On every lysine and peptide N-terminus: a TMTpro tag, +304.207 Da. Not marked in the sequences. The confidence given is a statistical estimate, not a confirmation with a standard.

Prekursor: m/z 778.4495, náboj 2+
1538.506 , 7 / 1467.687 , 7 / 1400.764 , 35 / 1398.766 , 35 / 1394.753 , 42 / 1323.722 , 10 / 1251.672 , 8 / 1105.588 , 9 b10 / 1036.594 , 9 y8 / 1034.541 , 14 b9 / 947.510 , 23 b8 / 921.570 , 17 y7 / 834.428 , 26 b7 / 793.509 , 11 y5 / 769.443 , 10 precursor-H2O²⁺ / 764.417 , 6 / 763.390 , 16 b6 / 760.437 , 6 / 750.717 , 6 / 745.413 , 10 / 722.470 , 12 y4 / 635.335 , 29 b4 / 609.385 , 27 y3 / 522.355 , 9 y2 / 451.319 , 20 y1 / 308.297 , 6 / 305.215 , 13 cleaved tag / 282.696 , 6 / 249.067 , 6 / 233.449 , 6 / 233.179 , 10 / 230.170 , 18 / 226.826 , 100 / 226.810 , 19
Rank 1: GGTDGAALSAK, near certain, 99%
Monoisotopic mass: 1554.8863 Da; Error: -1.2 ppm; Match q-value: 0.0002; Protein match: Peptidase T (pepT, Q6MJ83); Protein positions: 362-372; Protein's organism: Bdellovibrio bacteriovorus; Neutral mass: 1554.884 Da; Order not fixed by the main ion series: G1-T3, G5-A6

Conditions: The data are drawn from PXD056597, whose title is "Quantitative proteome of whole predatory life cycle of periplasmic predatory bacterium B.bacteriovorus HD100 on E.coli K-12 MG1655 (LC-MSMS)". The biological material was derived from Bdellovibrio bacteriovorus HD100. Proteins were proteolysed with trypsin. Measurements were performed with Orbitrap Fusion Lumos as the instrument.